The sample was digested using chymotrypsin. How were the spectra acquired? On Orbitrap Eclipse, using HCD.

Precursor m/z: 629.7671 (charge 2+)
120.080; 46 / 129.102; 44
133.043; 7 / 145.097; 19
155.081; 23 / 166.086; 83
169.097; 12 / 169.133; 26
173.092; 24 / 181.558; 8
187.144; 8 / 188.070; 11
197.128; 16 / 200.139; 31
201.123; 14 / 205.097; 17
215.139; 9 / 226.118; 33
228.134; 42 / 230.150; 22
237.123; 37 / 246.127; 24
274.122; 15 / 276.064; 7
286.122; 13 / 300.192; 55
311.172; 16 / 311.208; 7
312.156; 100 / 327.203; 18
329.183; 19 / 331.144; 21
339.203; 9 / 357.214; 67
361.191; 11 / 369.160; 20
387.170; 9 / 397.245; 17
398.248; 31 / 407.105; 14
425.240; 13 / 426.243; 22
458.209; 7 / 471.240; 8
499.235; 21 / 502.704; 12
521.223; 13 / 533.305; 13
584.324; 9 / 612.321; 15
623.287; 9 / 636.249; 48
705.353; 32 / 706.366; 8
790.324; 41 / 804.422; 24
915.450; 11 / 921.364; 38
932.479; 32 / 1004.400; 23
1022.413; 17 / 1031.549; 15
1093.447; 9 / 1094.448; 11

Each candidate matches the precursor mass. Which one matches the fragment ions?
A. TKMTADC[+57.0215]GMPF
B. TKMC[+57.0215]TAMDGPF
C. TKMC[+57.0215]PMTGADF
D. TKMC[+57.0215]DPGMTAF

Pick D, TKMC[+57.0215]DPGMTAF.

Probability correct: 0.99
Peak identities:
120.08,imm. F
133.04,imm. C(cam)
166.09,y1
230.15,b2
237.12,y2
286.12,internal PGM
361.19,b3
387.17,internal PGMT
407.11,internal MC[+57.0215]D
458.21,internal PGMTA
502.70,b9-H2O++
521.22,b4
623.29,y6
636.25,b5
790.32,b7
921.36,b8
1004.40,b9-H2O
1022.41,b9
1093.45,b10
1094.45,b10 iso1